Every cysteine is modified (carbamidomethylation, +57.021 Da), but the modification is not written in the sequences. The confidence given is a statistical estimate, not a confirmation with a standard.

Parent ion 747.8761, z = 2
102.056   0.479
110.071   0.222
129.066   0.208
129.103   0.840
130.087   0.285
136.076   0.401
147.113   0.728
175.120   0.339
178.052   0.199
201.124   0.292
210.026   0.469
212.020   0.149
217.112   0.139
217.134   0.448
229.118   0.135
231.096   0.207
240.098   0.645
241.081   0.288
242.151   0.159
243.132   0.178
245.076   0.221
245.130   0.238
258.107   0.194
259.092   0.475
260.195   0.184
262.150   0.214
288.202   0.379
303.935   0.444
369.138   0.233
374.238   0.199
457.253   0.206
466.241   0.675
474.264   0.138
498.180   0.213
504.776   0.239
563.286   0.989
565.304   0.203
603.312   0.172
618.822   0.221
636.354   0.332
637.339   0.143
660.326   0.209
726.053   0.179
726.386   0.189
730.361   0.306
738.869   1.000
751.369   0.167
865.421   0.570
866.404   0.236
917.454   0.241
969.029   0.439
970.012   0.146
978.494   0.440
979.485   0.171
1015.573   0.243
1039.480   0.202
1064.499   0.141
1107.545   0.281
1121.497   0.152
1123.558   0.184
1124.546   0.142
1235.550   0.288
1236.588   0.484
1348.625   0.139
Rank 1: EELDSYRLDNIK (secure)
Formula: C64H103N17O24
Calculated mass: 1493.7362 Da
Cleavages seen: 6 of 11
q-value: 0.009
Organism: Mus musculus
Neutral mass: 1493.738 Da
Residues whose order the peaks leave open: S5-D9
What each peak is: 147.113 [y(1)]; 260.195 [y(2)]; 374.238 [y(3)]; 504.776 [y(8)++]; 1123.558 [y(9)]; 618.822 [y(10)++]; 259.092 [b(2)]; 1121.497 [b(9)]; 1235.550 [b(10)]; 1348.625 [b(11)]; 129.103 [y(1)-H2O]; 130.087 [y(1)-NH3]; 241.081 [b(2)-H2O]; 102.056 [a(1)]; 231.096 [a(2)]; 738.869 [p-H2O++]; 136.076 [Y immonium]

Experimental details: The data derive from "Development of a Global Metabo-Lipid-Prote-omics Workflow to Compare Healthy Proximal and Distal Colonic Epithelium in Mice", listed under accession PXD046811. Sampled organism(s): Mus musculus. Experimental condition: genotype: wild type; health: healthy. Proteolysis was carried out with trypsin. The instrument in this experiment was Q Exactive HF-X; ions were fragmented by HCD.